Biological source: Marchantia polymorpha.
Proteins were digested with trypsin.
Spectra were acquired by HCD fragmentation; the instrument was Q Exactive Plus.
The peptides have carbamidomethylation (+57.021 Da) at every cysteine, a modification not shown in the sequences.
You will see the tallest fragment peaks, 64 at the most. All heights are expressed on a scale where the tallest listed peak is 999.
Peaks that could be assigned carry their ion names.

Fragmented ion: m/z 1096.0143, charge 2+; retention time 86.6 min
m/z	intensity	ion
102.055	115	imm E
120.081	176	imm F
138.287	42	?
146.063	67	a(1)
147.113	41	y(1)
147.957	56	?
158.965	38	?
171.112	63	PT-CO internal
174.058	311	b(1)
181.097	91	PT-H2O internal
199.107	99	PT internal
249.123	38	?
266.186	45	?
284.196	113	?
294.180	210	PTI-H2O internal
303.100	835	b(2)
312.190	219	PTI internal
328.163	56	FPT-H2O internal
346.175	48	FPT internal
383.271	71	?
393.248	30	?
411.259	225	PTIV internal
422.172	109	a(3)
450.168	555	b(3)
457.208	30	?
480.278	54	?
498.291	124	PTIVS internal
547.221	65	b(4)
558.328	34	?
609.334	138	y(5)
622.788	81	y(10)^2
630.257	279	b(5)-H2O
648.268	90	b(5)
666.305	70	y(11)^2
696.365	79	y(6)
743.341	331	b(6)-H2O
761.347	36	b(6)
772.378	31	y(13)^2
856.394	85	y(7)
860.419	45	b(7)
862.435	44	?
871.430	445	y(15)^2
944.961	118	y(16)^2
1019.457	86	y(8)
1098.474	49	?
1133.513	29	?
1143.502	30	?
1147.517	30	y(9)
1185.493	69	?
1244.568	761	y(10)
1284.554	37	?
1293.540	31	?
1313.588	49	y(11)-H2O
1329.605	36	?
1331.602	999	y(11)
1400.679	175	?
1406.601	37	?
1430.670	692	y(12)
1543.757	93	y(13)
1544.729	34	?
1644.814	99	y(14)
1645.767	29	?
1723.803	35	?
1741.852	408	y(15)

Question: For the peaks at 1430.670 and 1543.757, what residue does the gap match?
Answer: Peak-to-peak difference 113.087; matches leucine or isoleucine (L/I), residue mass 113.084.

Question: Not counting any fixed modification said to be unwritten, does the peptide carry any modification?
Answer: Yes. Mods: acetylation on the N-terminus.

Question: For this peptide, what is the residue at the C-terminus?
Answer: It is lysine (K).

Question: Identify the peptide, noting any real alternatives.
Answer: [Acetyl]-MEFPTIVSPQYCSPEHVK (prob. 99%)

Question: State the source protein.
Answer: Tubby C-terminal domain-containing protein (AXG93_3040s1160, A0A176VZR2), residues 1 to 18.

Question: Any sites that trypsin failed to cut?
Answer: No missed cleavages.

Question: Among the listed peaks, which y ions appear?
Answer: y1, y5, y6, y7, y8, y9, y10, y11, y12, y13, y14, y15 and y16.